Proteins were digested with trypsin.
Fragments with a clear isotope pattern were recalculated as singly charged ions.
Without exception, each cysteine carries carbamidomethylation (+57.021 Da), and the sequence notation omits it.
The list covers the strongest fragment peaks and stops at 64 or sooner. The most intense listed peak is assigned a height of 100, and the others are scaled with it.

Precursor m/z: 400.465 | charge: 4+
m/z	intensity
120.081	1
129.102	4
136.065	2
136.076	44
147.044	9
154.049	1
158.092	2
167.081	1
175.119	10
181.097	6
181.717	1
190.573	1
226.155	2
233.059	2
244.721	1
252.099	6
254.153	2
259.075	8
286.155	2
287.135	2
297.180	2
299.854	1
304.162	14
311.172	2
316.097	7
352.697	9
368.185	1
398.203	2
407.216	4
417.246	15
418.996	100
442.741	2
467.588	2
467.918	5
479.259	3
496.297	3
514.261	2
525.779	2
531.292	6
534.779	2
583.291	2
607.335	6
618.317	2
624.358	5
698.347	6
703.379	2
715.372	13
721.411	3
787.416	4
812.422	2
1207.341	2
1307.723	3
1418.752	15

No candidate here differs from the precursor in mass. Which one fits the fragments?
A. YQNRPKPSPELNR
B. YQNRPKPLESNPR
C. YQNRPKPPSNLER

C.

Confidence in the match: 99%
Labelled peaks: 136.076 imm(Y), 417.246 y3, 1418.752 y12-17, 304.162 y2, 715.372 y6, 175.119 y1, 531.292 y4, 698.347 y6-17, 787.416 b6, 1307.723 y11, 496.297 internal NRPK, 479.259 y12^3+, 226.155 internal PK, 525.779 b9-18^2+, 618.317 y5, 442.741 b7^2+, 286.155 y2-18, 158.092 y1-17, 583.291 b10-17^2+, 514.261 y4-17, 398.203 y7-17^2+, 287.135 y2-17, 812.422 y7, 534.779 b9^2+